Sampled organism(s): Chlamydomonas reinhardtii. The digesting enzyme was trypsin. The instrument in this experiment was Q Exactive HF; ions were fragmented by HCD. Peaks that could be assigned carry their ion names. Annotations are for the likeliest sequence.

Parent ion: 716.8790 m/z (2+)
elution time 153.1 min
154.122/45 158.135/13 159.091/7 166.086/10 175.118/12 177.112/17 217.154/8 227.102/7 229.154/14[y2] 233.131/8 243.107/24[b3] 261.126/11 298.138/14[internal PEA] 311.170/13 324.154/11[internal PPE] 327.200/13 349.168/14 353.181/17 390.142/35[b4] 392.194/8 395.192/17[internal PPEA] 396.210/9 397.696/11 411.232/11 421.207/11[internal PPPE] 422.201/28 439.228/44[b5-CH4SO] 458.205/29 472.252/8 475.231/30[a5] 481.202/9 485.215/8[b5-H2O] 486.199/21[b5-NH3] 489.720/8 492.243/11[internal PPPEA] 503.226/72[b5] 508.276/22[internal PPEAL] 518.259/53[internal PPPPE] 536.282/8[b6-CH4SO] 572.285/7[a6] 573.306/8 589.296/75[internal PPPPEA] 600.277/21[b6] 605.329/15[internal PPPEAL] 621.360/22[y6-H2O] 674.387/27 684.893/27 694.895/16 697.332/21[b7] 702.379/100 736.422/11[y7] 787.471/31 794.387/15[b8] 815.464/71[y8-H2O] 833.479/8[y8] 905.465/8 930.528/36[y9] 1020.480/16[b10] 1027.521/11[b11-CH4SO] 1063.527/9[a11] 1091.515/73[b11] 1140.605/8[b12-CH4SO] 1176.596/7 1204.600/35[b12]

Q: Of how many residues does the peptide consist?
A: 14 residues.

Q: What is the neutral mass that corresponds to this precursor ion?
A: Applying (m/z − 1.00728) × 2 yields 1431.743 Da.

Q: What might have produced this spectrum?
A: GGQM[+15.9949]LPPPPEALIP, probability 99%